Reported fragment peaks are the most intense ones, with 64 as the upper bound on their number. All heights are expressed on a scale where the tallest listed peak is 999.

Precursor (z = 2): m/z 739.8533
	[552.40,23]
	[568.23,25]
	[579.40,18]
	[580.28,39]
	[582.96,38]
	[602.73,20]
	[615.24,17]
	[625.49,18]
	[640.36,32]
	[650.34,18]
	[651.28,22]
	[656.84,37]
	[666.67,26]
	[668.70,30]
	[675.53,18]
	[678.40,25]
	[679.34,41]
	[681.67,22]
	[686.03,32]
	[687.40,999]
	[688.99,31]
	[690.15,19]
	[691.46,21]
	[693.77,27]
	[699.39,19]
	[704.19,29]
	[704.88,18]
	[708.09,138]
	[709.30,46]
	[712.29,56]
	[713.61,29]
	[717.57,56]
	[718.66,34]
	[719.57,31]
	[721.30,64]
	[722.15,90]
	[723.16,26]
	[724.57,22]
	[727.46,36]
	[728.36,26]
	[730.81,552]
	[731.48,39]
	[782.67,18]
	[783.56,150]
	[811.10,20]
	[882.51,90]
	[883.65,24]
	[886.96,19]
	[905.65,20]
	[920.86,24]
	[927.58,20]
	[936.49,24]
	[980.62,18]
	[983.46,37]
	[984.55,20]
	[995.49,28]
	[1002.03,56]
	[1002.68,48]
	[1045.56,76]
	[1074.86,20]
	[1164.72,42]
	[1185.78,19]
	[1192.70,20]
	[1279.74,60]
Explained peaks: prec-H2O^2+ (730.81), y(6) (783.56), y(7) (882.51), y(8) (1045.56), y(10) (1279.74), y(5) (712.29), b(6)-NH3 (679.34), b(5)-NH3 (580.28), b(6)-H2O (678.40), y(7) M+1 (883.65), y(4) (552.40), y(9) (1192.70)
Peptide call: QASFYVAC(+57.02)ELYK (firm, 99%)
Monoisotopic mass: 1477.6912 Da
Explained intensity: 31%
Bonds covered: 7 of 11
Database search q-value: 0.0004
Protein: Glucosamine-6-phosphate deaminase (nagB, A6QEM2)
Species: Staphylococcus aureus
Residues the ladder does not order: Q1-A2, E9-K12

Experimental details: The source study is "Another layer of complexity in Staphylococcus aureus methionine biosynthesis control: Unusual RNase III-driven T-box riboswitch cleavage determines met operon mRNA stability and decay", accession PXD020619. Taxonomy: Staphylococcus aureus subsp. aureus str. Newman. Sample conditions: strain: Newman; material: cells; medium: chemically defined medium without methionine; treatment: methionine addition after methionine deprivation; dose: 10 mM methionine; time: 240 min after methionine addition; method: Orbitrap Elite, label-free. Digestion enzyme: trypsin. How were the ions fragmented? By CID. Expect fragment mass errors of up to 0.5 m/z.